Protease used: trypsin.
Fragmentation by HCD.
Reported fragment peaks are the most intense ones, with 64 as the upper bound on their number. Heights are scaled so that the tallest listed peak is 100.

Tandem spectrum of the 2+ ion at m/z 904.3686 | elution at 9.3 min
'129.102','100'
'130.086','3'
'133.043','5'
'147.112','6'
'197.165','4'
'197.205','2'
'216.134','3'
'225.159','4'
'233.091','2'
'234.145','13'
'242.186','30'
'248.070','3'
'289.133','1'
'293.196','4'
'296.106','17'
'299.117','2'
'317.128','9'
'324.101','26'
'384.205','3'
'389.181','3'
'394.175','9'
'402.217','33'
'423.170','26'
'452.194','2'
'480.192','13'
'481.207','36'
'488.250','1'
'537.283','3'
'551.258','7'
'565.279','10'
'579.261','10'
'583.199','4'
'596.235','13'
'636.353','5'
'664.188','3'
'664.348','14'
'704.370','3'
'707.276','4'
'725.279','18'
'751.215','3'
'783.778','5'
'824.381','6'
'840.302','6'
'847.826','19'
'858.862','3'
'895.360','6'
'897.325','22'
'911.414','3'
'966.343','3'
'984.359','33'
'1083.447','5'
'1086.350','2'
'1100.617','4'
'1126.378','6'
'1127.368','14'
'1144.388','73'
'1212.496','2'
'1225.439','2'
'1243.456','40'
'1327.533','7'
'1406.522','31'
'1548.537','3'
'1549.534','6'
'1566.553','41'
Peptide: LKC[Carbamidomethyl]YVC[Carbamidomethyl]SGDEDSC[Carbamidomethyl]SK [0.99]
Mods: carbamidomethylation on C3, carbamidomethylation on C6 and carbamidomethylation on C13; Molecular formula: C71H114N20O29S3; Monoisotopic mass: 1806.7223 Da; Share of listed intensity explained: 90%; Cleavages seen: 14 of 14
Peak annotations:
129.10 y(1)-H2O+
130.09 y(1)-NH3+
133.04 imm. C(cam)
147.11 y(1)+
216.13 y(2)-H2O+
225.16 b(2)-NH3+
234.15 y(2)+
242.19 b(2)+
248.07 int(C[Carbamidomethyl]S)
289.13 int(KC[Carbamidomethyl])
296.11 int(C[Carbamidomethyl]Y-CO)
324.10 int(C[Carbamidomethyl]Y)
384.21 b(3)-H2O+
394.18 y(3)+
402.22 b(3)+
423.17 int(C[Carbamidomethyl]YV)
452.19 int(KC[Carbamidomethyl]Y)
481.21 y(4)+
537.28 a(4)+
565.28 b(4)+
583.20 int(C[Carbamidomethyl]YVC[Carbamidomethyl])
596.24 y(5)+
636.35 a(5)+
664.35 b(5)+
725.28 y(6)+
783.78 y(13)++
824.38 b(6)+
840.30 y(7)+
847.83 y(14)++
895.36 precursor-H2O++
897.33 y(8)+
911.41 b(7)+
966.34 y(9)-H2O+
984.36 y(9)+
1126.38 y(10)-H2O+
1127.37 y(10)-NH3+
1144.39 y(10)+
1212.50 b(10)+
1225.44 y(11)-H2O+
1243.46 y(11)+
1327.53 b(11)+
1406.52 y(12)+
1548.54 y(13)-H2O+
1549.53 y(13)-NH3+
1566.55 y(13)+